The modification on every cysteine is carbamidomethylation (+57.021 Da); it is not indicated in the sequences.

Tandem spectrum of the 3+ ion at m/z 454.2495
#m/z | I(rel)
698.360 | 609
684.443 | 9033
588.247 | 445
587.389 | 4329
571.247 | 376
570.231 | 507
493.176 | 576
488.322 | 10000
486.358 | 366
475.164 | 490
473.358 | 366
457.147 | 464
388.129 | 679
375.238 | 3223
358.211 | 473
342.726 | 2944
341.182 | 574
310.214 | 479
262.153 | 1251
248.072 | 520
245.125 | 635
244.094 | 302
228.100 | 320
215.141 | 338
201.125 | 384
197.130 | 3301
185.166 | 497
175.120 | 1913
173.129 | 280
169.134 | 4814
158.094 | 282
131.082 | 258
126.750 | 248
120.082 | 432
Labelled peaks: 175.120: y1, 262.153: y2, 375.238: y3, 488.322: y4, 587.389: y5, 684.443: y6, 342.726: y6^2+, 248.072: b2, 493.176: b5, 158.094: y1-NH3, 245.125: y2-NH3, 358.211: y3-NH3, 388.129: b4-H2O, 475.164: b5-H2O, 588.247: b6-H2O, 169.134: internal-PV-CO, 173.129: internal-SL-CO, 197.130: internal-PV, 201.125: internal-SL, 310.214: internal-PVI
Potential peptides:
  SCSASLAPVILSR (confidence 99%)
Elemental formula: C57H101N17O19S
Share of listed intensity explained: 89%
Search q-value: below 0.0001
Observed mass: 1359.727 Da
Residues whose order the peaks leave open: S1-C2, S3-S5, L6-A7

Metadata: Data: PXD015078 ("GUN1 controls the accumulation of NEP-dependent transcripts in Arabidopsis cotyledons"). Biological source: Arabidopsis thaliana. The enzyme used for digestion was trypsin. Instrument of acquisition: Q Exactive.